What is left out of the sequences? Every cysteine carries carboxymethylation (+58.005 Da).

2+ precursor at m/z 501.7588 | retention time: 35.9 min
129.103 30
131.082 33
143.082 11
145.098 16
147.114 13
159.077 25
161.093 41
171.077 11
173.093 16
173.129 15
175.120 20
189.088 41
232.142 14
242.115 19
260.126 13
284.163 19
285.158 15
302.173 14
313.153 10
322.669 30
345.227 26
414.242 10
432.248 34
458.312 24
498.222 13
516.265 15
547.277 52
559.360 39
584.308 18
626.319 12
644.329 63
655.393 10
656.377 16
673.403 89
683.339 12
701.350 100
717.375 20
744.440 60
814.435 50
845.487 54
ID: [Acetyl]-DKAVDGLDK
Certainty: likely, 70%
Competing matches: DK[Acetyl]AVDGLDK (unlikely, 15%); STKPWNGGR (unlikely, 5%)
Protein match: Phosphatase and actin regulator (Phactr2, B1AVP0); Residues: 2-10; Taxon: Mus musculus; Neutral mass: 1001.503 Da
Fragment annotation under the best match: 129.103 = y1-H2O; 147.114 = y1; 414.242 = y4-H2O; 432.248 = y4; 547.277 = y5; 717.375 = y7; 845.487 = y8

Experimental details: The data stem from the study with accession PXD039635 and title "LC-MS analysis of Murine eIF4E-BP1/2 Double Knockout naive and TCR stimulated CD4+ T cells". The analysed material came from Mus musculus. Sample details: material: CD4+ T cells. The peptides result from digestion with trypsin. Measurements were performed with Orbitrap Fusion as the instrument.